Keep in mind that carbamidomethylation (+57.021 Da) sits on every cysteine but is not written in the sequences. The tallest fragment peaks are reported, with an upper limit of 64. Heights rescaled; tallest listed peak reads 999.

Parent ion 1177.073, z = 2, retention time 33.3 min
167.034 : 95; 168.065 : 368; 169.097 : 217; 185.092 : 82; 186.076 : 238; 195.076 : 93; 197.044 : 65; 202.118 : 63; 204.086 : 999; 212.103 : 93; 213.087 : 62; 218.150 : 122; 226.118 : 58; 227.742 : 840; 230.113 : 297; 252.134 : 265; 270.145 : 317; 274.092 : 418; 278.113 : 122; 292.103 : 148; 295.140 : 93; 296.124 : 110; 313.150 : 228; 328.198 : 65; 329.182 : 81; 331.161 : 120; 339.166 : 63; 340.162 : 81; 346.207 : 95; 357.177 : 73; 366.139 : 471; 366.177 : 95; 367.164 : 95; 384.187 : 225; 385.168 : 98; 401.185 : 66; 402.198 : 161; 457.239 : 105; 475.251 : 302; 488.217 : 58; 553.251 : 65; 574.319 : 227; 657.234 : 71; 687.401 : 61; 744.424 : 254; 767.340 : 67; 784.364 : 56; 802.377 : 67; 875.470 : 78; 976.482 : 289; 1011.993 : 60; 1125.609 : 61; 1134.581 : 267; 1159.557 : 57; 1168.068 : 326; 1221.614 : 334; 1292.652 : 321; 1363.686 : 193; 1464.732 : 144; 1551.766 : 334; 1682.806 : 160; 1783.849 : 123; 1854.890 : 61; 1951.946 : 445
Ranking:
* QTTAPATMSTAASGTTMGLVEQAK	near certain, 99%
Modified residues: none
Molecular formula: C96H165N27O37S2
Calculated mass: 2352.1301 Da
Bond coverage: 19 of 23
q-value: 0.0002
Order not fixed by the main ion series: Q1-T2, G14-T16, A23-K24
Fragment assignments:
| m/z | ion |
|---|---|
| 169.10 | internal-AP |
| 202.12 | a(2) |
| 212.10 | b(2)-H2O |
| 213.09 | b(2)-NH3 |
| 218.15 | y(2) |
| 230.11 | b(2) |
| 252.13 | internal-TAP-H2O |
| 270.15 | internal-TAP |
| 313.15 | b(3)-H2O |
| 328.20 | y(3)-H2O |
| 329.18 | y(3)-NH3 |
| 331.16 | b(3) |
| 339.17 | internal-VEQ-H2O |
| 346.21 | y(3) |
| 357.18 | internal-VEQ |
| 384.19 | b(4)-H2O |
| 385.17 | b(4)-NH3 |
| 401.19 | internal-PATM |
| 402.20 | b(4) |
| 457.24 | y(4)-H2O |
| 475.25 | y(4) |
| 488.22 | internal-PATMS |
| 574.32 | y(5) |
| 687.40 | y(6) |
| 744.42 | y(7) |
| 784.36 | b(8)-H2O |
| 802.38 | b(8) |
| 875.47 | y(8) |
| 976.48 | y(20)²⁺ |
| 1011.99 | y(21)²⁺ |
| 1134.58 | y(11) |
| 1168.07 | precursor-H2O²⁺ |
| 1221.61 | y(12) |
| 1292.65 | y(13) |
| 1363.69 | y(14) |
| 1464.73 | y(15) |
| 1551.77 | y(16) |
| 1682.81 | y(17) |
| 1783.85 | y(18) |
| 1854.89 | y(19) |
| 1951.95 | y(20) |

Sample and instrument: Enzymatic digestion was performed using trypsin. MS2 fragmentation method: HCD.